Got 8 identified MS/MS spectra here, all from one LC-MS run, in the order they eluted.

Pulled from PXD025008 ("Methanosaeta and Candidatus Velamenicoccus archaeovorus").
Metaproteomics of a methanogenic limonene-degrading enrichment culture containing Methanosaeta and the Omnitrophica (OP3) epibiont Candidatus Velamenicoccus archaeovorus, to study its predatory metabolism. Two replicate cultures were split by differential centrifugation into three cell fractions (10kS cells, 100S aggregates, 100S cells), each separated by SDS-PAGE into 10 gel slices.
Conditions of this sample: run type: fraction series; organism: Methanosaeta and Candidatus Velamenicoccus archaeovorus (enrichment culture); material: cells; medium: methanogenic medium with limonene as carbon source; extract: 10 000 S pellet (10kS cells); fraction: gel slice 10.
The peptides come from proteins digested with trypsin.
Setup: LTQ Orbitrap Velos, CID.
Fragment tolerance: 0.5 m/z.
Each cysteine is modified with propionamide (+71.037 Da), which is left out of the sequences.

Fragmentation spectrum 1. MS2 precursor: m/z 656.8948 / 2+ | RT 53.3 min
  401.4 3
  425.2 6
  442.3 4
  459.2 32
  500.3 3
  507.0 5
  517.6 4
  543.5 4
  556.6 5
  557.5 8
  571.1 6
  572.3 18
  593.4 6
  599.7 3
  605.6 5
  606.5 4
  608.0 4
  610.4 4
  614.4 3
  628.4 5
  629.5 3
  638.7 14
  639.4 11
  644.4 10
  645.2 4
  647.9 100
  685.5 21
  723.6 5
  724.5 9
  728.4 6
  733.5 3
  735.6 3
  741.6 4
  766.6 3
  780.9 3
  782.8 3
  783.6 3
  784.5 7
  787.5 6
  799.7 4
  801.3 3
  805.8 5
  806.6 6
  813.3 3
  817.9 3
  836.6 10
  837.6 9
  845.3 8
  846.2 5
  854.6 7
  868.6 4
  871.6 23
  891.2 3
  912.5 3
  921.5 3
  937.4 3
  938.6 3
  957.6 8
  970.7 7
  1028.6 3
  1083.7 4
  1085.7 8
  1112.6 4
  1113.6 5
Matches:
  QTLVSVIIPNTK (confidence 99%)
Assigned peaks:
  401.4 3 none
  425.2 6 b4-NH3
  442.3 4 none
  459.2 32 y4
  500.3 3 none
  507.0 5 none
  517.6 4 none
  543.5 4 none
  556.6 5 none
  557.5 8 none
  571.1 6 none
  572.3 18 y5
  593.4 6 none
  599.7 3 none
  605.6 5 none
  606.5 4 none
  608.0 4 none
  610.4 4 b6-H2O
  614.4 3 none
  628.4 5 b6
  629.5 3 none
  638.7 14 none
  639.4 11 none
  644.4 10 none
  645.2 4 none
  647.9 100 precursor-H2O++
  685.5 21 y6
  723.6 5 b7-H2O
  724.5 9 b7-NH3
  728.4 6 none
  733.5 3 none
  735.6 3 none
  741.6 4 b7
  766.6 3 y7-H2O
  780.9 3 none
  782.8 3 none
  783.6 3 none
  784.5 7 y7
  787.5 6 none
  799.7 4 none
  801.3 3 none
  805.8 5 none
  806.6 6 none
  813.3 3 none
  817.9 3 none
  836.6 10 b8-H2O
  837.6 9 none
  845.3 8 none
  846.2 5 none
  854.6 7 none
  868.6 4 none
  871.6 23 y8
  891.2 3 none
  912.5 3 none
  921.5 3 none
  937.4 3 none
  938.6 3 none
  957.6 8 none
  970.7 7 y9
  1028.6 3 none
  1083.7 4 y10
  1085.7 8 none
  1112.6 4 none
  1113.6 5 none

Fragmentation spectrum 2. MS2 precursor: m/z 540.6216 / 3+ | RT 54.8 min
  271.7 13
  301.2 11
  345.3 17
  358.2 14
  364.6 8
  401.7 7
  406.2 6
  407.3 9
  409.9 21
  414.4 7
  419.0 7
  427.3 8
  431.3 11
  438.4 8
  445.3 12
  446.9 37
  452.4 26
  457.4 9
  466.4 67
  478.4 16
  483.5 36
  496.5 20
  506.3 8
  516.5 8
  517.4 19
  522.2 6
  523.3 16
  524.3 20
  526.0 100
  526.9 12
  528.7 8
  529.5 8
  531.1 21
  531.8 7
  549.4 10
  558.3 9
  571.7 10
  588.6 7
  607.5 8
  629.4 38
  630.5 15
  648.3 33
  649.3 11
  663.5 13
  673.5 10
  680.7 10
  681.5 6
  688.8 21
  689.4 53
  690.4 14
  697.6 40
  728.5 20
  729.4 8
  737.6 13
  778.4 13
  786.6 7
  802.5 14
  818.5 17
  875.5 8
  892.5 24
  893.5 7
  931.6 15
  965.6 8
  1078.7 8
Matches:
  IIAEMAVNDNAAFLK (confidence 99%)
Assigned peaks:
  271.7 13 none
  301.2 11 none
  345.3 17 none
  358.2 14 none
  364.6 8 b7++
  401.7 7 none
  406.2 6 none
  407.3 9 y3
  409.9 21 none
  414.4 7 none
  419.0 7 none
  427.3 8 b4
  431.3 11 none
  438.4 8 none
  445.3 12 none
  446.9 37 y8++
  452.4 26 none
  457.4 9 none
  466.4 67 none
  478.4 16 y4
  483.5 36 none
  496.5 20 y9++
  506.3 8 none
  516.5 8 none
  517.4 19 none
  522.2 6 none
  523.3 16 none
  524.3 20 none
  526.0 100 none
  526.9 12 none
  528.7 8 none
  529.5 8 none
  531.1 21 none
  531.8 7 y10++
  549.4 10 y5
  558.3 9 b5
  571.7 10 b11++
  588.6 7 none
  607.5 8 b12++
  629.4 38 b6
  630.5 15 b6 iso1
  648.3 33 none
  649.3 11 none
  663.5 13 y6
  673.5 10 none
  680.7 10 b13++
  681.5 6 none
  688.8 21 none
  689.4 53 none
  690.4 14 none
  697.6 40 y13++
  728.5 20 b7 or b14-H2O++
  729.4 8 none
  737.6 13 b14++
  778.4 13 y7
  786.6 7 none
  802.5 14 none
  818.5 17 none
  875.5 8 none
  892.5 24 y8
  893.5 7 y8 iso1
  931.6 15 none
  965.6 8 none
  1078.7 8 none

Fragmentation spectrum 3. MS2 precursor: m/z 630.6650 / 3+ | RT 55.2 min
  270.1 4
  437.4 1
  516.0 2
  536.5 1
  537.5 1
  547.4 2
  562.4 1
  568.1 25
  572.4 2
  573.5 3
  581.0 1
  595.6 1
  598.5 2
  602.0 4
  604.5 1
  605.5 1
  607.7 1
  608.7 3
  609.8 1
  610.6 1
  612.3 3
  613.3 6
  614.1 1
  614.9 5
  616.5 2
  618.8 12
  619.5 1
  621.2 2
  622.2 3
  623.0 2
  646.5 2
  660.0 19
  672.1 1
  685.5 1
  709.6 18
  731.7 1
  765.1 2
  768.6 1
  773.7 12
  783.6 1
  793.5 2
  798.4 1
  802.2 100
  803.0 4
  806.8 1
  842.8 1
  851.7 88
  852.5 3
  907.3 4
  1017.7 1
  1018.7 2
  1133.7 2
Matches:
  STVGQVSLDELLSEREK (confidence 90%)
Assigned peaks:
  270.1 4 b3-H2O
  437.4 1 none
  516.0 2 none
  536.5 1 none
  537.5 1 none
  547.4 2 none
  562.4 1 none
  568.1 25 y15+++
  572.4 2 none
  573.5 3 none
  581.0 1 none
  595.6 1 none
  598.5 2 none
  602.0 4 y16+++
  604.5 1 none
  605.5 1 none
  607.7 1 none
  608.7 3 none
  609.8 1 none
  610.6 1 none
  612.3 3 none
  613.3 6 none
  614.1 1 none
  614.9 5 none
  616.5 2 none
  618.8 12 none
  619.5 1 none
  621.2 2 none
  622.2 3 b12++
  623.0 2 none
  646.5 2 none
  660.0 19 y11++
  672.1 1 none
  685.5 1 none
  709.6 18 y12++
  731.7 1 none
  765.1 2 none
  768.6 1 none
  773.7 12 y13++
  783.6 1 none
  793.5 2 none
  798.4 1 none
  802.2 100 y14++
  803.0 4 none
  806.8 1 none
  842.8 1 none
  851.7 88 y15++
  852.5 3 none
  907.3 4 none
  1017.7 1 none
  1018.7 2 none
  1133.7 2 none

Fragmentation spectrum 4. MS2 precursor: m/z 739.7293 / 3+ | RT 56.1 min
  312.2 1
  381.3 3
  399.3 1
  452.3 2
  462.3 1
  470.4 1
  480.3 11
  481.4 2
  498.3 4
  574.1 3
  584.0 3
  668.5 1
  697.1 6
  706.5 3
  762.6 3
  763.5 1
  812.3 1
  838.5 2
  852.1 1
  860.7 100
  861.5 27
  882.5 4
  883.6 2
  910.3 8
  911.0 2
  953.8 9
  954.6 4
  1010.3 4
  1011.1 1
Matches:
  TPLSVPVMPEFHPVQTPAAAK (confidence 90%)
Assigned peaks:
  312.2 1 none
  381.3 3 b4-H2O
  399.3 1 none
  452.3 2 none
  462.3 1 none
  470.4 1 none
  480.3 11 b5-H2O
  481.4 2 b5-H2O iso1
  498.3 4 b5
  574.1 3 y16+++
  584.0 3 y11++
  668.5 1 none
  697.1 6 y13++
  706.5 3 none
  762.6 3 y14++
  763.5 1 none
  812.3 1 none
  838.5 2 none
  852.1 1 none
  860.7 100 y16++
  861.5 27 none
  882.5 4 y9
  883.6 2 y9 iso1
  910.3 8 y17++
  911.0 2 none
  953.8 9 y18++
  954.6 4 none
  1010.3 4 y19++
  1011.1 1 none

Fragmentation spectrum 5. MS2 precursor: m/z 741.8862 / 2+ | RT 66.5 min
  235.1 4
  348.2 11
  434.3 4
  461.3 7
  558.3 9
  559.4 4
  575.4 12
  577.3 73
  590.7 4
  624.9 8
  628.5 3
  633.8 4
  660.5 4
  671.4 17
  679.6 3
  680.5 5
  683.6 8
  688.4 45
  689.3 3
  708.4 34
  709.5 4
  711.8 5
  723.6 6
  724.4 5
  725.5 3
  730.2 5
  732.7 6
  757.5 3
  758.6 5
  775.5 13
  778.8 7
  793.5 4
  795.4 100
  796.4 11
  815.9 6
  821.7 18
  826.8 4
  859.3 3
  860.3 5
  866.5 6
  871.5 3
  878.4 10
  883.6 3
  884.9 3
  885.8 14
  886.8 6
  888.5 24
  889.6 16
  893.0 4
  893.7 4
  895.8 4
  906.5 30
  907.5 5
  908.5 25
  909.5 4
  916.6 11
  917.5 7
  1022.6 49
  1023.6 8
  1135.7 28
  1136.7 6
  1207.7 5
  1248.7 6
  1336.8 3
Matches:
  AYIINISMPGFEK (confidence 99%)
Assigned peaks:
  235.1 4 b2
  348.2 11 b3
  434.3 4 none
  461.3 7 b4
  558.3 9 b5-NH3
  559.4 4 none
  575.4 12 b5
  577.3 73 y5
  590.7 4 none
  624.9 8 y11++
  628.5 3 none
  633.8 4 none
  660.5 4 a6
  671.4 17 b6-NH3
  679.6 3 none
  680.5 5 none
  683.6 8 none
  688.4 45 b6
  689.3 3 b6 iso1
  708.4 34 y6
  709.5 4 y6 iso1
  711.8 5 none
  723.6 6 none
  724.4 5 none
  725.5 3 none
  730.2 5 none
  732.7 6 none
  757.5 3 b7-H2O
  758.6 5 none
  775.5 13 b7
  778.8 7 none
  793.5 4 none
  795.4 100 y7
  796.4 11 y7 iso1
  815.9 6 none
  821.7 18 none
  826.8 4 none
  859.3 3 none
  860.3 5 none
  866.5 6 none
  871.5 3 none
  878.4 10 none
  883.6 3 none
  884.9 3 none
  885.8 14 none
  886.8 6 none
  888.5 24 b8-H2O
  889.6 16 b8-H2O iso1
  893.0 4 none
  893.7 4 none
  895.8 4 none
  906.5 30 b8
  907.5 5 b8 iso1
  908.5 25 y8
  909.5 4 y8 iso1
  916.6 11 none
  917.5 7 none
  1022.6 49 y9
  1023.6 8 y9 iso1
  1135.7 28 y10
  1136.7 6 y10 iso1
  1207.7 5 b11
  1248.7 6 y11
  1336.8 3 b12

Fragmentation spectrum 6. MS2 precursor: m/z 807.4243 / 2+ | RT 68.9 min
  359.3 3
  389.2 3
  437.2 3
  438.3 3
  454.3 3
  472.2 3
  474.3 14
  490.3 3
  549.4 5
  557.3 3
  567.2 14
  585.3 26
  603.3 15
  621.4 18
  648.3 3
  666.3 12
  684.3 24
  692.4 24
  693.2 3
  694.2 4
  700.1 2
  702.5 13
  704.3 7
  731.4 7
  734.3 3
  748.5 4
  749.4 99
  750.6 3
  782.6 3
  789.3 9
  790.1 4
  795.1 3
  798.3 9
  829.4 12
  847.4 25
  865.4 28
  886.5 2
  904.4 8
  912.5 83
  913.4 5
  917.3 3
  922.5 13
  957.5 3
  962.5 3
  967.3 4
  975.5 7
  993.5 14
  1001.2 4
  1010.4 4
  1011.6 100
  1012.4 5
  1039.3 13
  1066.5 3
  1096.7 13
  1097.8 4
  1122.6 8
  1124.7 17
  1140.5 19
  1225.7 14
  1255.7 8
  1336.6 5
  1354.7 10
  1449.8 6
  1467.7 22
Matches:
  STAETIVYGAFDVIK (confidence 99%)
Assigned peaks:
  359.3 3 y3
  389.2 3 b4
  437.2 3 none
  438.3 3 none
  454.3 3 none
  472.2 3 b5-H2O
  474.3 14 y4
  490.3 3 b5
  549.4 5 none
  557.3 3 none
  567.2 14 none
  585.3 26 b6-H2O
  603.3 15 b6
  621.4 18 y5
  648.3 3 none
  666.3 12 none
  684.3 24 b7-H2O
  692.4 24 y6
  693.2 3 y6 iso1
  694.2 4 none
  700.1 2 none
  702.5 13 b7
  704.3 7 none
  731.4 7 y7-H2O
  734.3 3 none
  748.5 4 none
  749.4 99 y7
  750.6 3 none
  782.6 3 none
  789.3 9 none
  790.1 4 none
  795.1 3 none
  798.3 9 precursor-H2O++
  829.4 12 none
  847.4 25 b8-H2O
  865.4 28 b8
  886.5 2 none
  904.4 8 b9-H2O
  912.5 83 y8
  913.4 5 y8 iso1
  917.3 3 none
  922.5 13 b9
  957.5 3 none
  962.5 3 none
  967.3 4 none
  975.5 7 b10-H2O
  993.5 14 b10 or y9-H2O
  1001.2 4 none
  1010.4 4 none
  1011.6 100 y9
  1012.4 5 y9 iso1
  1039.3 13 none
  1066.5 3 none
  1096.7 13 none
  1097.8 4 none
  1122.6 8 b11-H2O
  1124.7 17 y10
  1140.5 19 b11
  1225.7 14 y11
  1255.7 8 b12
  1336.6 5 none
  1354.7 10 y12 or b13
  1449.8 6 b14-H2O
  1467.7 22 b14

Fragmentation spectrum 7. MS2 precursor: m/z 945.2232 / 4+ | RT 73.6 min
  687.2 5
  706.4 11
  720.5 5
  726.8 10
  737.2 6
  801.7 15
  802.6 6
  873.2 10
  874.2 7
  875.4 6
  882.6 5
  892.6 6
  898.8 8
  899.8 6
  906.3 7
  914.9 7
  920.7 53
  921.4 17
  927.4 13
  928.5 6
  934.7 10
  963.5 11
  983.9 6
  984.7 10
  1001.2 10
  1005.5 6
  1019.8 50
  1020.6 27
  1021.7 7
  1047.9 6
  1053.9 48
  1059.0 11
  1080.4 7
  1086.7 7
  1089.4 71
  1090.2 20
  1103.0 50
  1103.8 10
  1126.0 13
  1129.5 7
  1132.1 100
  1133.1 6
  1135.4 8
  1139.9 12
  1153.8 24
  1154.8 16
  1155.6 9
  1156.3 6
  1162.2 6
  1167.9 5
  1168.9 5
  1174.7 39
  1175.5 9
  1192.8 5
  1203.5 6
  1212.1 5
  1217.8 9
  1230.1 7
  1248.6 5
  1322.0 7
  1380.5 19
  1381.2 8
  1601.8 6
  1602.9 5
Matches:
  AGEGASFTGLKPAGEVEPIVAEADKAFDAGSVTELTDK (confidence 98%)
Assigned peaks:
  687.2 5 none
  706.4 11 y6
  720.5 5 none
  726.8 10 y21+++
  737.2 6 none
  801.7 15 b17++
  802.6 6 none
  873.2 10 none
  874.2 7 none
  875.4 6 none
  882.6 5 none
  892.6 6 y8
  898.8 8 none
  899.8 6 none
  906.3 7 none
  914.9 7 none
  920.7 53 y27+++
  921.4 17 none
  927.4 13 none
  928.5 6 none
  934.7 10 y18++
  963.5 11 y28+++
  983.9 6 none
  984.7 10 none
  1001.2 10 y29+++
  1005.5 6 none
  1019.8 50 b11 or y30+++
  1020.6 27 none
  1021.7 7 none
  1047.9 6 none
  1053.9 48 y31+++
  1059.0 11 b33+++
  1080.4 7 none
  1086.7 7 none
  1089.4 71 y21++
  1090.2 20 none
  1103.0 50 y32+++
  1103.8 10 none
  1126.0 13 none
  1129.5 7 none
  1132.1 100 none
  1133.1 6 none
  1135.4 8 none
  1139.9 12 none
  1153.8 24 y22++
  1154.8 16 none
  1155.6 9 none
  1156.3 6 none
  1162.2 6 none
  1167.9 5 none
  1168.9 5 none
  1174.7 39 y35+++
  1175.5 9 none
  1192.8 5 none
  1203.5 6 y23++
  1212.1 5 none
  1217.8 9 none
  1230.1 7 none
  1248.6 5 b26++
  1322.0 7 none
  1380.5 19 y27++
  1381.2 8 none
  1601.8 6 b17
  1602.9 5 b17 iso1

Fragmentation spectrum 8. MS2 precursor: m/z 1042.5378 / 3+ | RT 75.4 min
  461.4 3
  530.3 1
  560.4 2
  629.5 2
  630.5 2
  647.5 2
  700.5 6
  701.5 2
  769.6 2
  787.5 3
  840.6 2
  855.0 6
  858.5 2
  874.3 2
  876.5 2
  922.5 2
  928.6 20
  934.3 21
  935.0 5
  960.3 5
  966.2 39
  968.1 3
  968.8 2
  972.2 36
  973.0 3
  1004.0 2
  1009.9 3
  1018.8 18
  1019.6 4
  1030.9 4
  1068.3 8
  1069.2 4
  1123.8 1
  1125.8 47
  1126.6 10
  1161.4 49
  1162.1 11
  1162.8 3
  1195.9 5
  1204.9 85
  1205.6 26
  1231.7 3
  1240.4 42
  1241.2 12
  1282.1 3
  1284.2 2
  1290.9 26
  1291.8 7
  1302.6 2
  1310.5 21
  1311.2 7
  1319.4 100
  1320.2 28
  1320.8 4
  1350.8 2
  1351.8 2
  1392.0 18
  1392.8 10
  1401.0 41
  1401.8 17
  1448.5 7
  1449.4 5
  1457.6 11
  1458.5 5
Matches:
  VLLYGTASADVTQDIIDLLNNQYKQDSK (confidence 90%)
Assigned peaks:
  461.4 3 a4
  530.3 1 none
  560.4 2 none
  629.5 2 none
  630.5 2 none
  647.5 2 none
  700.5 6 b7-H2O
  701.5 2 b7-H2O iso1
  769.6 2 none
  787.5 3 b8-H2O
  840.6 2 none
  855.0 6 none
  858.5 2 b9-H2O
  874.3 2 none
  876.5 2 b9
  922.5 2 none
  928.6 20 none
  934.3 21 y25+++
  935.0 5 none
  960.3 5 none
  966.2 39 none
  968.1 3 y16++
  968.8 2 none
  972.2 36 y26+++
  973.0 3 none
  1004.0 2 none
  1009.9 3 none
  1018.8 18 y17++
  1019.6 4 none
  1030.9 4 none
  1068.3 8 y18++
  1069.2 4 none
  1123.8 1 none
  1125.8 47 y19++
  1126.6 10 none
  1161.4 49 y20++
  1162.1 11 none
  1162.8 3 none
  1195.9 5 none
  1204.9 85 y21++
  1205.6 26 none
  1231.7 3 none
  1240.4 42 y22++
  1241.2 12 none
  1282.1 3 none
  1284.2 2 none
  1290.9 26 y23++
  1291.8 7 none
  1302.6 2 none
  1310.5 21 y24-H2O++ or y24-NH3++
  1311.2 7 none
  1319.4 100 y24++
  1320.2 28 none
  1320.8 4 none
  1350.8 2 y11
  1351.8 2 y11 iso1
  1392.0 18 y25-H2O++ or y25-NH3++
  1392.8 10 none
  1401.0 41 y25++
  1401.8 17 none
  1448.5 7 none
  1449.4 5 none
  1457.6 11 y26++
  1458.5 5 none